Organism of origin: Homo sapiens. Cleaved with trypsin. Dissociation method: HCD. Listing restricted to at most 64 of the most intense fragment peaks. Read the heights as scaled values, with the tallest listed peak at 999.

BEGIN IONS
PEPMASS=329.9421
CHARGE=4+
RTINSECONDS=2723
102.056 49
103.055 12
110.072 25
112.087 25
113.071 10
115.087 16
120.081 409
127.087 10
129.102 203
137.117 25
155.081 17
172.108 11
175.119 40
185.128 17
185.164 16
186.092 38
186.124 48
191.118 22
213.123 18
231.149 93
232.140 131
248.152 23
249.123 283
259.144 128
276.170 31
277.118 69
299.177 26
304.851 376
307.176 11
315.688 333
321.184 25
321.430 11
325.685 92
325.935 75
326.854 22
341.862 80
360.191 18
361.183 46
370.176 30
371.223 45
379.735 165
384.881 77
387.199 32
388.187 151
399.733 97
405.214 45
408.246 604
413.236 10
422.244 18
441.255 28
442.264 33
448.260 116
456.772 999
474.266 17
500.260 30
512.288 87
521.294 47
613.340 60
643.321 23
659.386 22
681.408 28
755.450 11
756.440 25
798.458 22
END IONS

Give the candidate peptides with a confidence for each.
KFEPGKLREGR (prob. 99%)

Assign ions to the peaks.
y1 (175.12) | y2 (232.14) | y3 (361.18) | y4 2+ (259.14) | y5 2+ (315.69) | y6 2+ (379.74) | y7 2+ (408.25) | y8 2+ (456.77) | y8 3+ (304.85) | y9 2+ (521.29) | b2 (276.17) | b3 (405.21) | y4-NH3 (500.26) | y5-NH3 (613.34) | y5-NH3 2+ (307.18) | y6-NH3 2+ (371.22) | y7-NH3 (798.46) | y7-NH3 2+ (399.73) | y8-NH3 2+ (448.26) | y9-H2O 2+ (512.29) | b3-H2O (387.20) | b3-NH3 (388.19) | precursor-NH3 4+ (325.69) | int. PG-CO (127.09) | int. PG (155.08) | int. GK (186.12) | int. FE-CO (249.12) | int. FE (277.12) | int. PGKLRE (681.41) | immonium E (102.06) | immonium R-NH3 (112.09) | immonium F (120.08) | precursor-NH3 4+ isotope (325.94)

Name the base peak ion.
m/z 456.772 is due to y8 2+, that is, the last 8 residues (PGKLREGR), charge 2+.

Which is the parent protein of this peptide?
Calponin-1 (CNN1, P51911), residues 151 to 161.

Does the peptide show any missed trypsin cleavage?
Missed cleavages: 3; C-terminal to K1, K6 and R8.

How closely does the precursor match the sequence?
With a calculated m/z of 329.9413, the error comes to +2.4 ppm.